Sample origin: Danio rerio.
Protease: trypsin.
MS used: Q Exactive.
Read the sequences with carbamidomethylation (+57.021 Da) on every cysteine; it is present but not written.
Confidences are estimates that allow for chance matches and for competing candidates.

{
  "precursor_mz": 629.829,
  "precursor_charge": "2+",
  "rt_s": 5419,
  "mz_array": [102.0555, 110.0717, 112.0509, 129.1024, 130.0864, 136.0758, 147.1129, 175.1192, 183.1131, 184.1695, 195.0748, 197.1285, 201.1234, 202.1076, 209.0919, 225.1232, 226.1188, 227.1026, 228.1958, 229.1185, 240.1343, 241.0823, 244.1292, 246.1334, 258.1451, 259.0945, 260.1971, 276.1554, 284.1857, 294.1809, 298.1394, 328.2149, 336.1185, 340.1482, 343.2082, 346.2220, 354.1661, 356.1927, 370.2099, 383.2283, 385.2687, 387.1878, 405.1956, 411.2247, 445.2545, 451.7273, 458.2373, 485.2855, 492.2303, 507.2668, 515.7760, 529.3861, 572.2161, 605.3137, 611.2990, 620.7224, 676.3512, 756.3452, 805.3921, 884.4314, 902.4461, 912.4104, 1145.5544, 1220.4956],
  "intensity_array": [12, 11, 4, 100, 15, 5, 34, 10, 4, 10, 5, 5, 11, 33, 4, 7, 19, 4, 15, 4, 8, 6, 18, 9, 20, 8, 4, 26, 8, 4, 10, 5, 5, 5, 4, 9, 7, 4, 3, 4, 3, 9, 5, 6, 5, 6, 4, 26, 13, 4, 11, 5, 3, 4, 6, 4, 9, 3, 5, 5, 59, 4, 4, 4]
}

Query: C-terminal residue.
Lysine (K).

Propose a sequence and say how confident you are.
{"IDKPEAISEEK": "99%"}

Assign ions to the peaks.
y(1) at 147.1129 | y(2) at 276.1554 | y(3) at 405.1956 | y(4) at 492.2303 | y(5) at 605.3137 | y(6) at 676.3512 | y(7) at 805.3921 | y(8) at 902.4461 | y(8) 2+ at 451.7273 | y(9) 2+ at 515.7760 | b(2) at 229.1185 | y(1)-H2O at 129.1024 | y(1)-NH3 at 130.0864 | y(2)-H2O at 258.1451 | y(3)-H2O at 387.1878 | y(8)-H2O at 884.4314 | a(2) at 201.1234 | int. PEA at 298.1394 | int. PEAI at 411.2247 | imm. E at 102.0555